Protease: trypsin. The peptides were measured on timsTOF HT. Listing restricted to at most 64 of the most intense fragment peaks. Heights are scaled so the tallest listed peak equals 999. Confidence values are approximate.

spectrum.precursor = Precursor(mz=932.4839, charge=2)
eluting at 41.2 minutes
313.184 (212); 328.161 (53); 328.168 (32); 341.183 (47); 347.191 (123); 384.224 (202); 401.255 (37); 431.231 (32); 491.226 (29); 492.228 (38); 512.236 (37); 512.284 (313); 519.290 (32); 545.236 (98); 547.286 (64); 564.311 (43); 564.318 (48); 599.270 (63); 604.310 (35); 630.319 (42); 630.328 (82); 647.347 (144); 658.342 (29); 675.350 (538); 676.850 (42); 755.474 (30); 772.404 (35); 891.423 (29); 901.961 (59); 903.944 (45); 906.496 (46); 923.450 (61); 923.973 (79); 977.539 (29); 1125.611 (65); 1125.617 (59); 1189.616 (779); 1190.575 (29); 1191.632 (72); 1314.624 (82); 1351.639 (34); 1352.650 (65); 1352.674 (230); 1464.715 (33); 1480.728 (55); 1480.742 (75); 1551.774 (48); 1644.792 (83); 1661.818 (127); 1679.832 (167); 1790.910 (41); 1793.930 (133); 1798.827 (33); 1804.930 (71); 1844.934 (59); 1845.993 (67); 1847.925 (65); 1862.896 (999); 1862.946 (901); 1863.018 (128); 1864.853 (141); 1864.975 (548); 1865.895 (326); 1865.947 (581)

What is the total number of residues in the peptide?
17 residues.

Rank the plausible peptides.
1) ALQAQYPDASVM[+15.9949]LIAEK (confidence 99%)

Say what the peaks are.
313.184,b3
328.161,int(QAQ)
347.191,y3
384.224,b4
491.226,int(QAQY)
512.284,b5
647.347,a6
675.350,b6
676.850,y12²⁺
772.404,b7
906.496,y8
923.973,precursor-NH3²⁺
977.539,y9
1125.617,y11-CH4SO
1189.616,y11
1352.674,y12
1480.742,y13
1551.774,y14
1661.818,y15-H2O
1679.832,y15

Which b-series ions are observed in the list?
b3, b4, b5, b6 and b7.

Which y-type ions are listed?
y3, y8, y9, y11, y12, y13, y14 and y15.

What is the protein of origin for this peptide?
Bifunctional aconitate hydratase 2/2-methylisocitrate dehydratase (D1632_00965, A0A3M7LES2), residues 219 to 235 (shared; other genes: 1).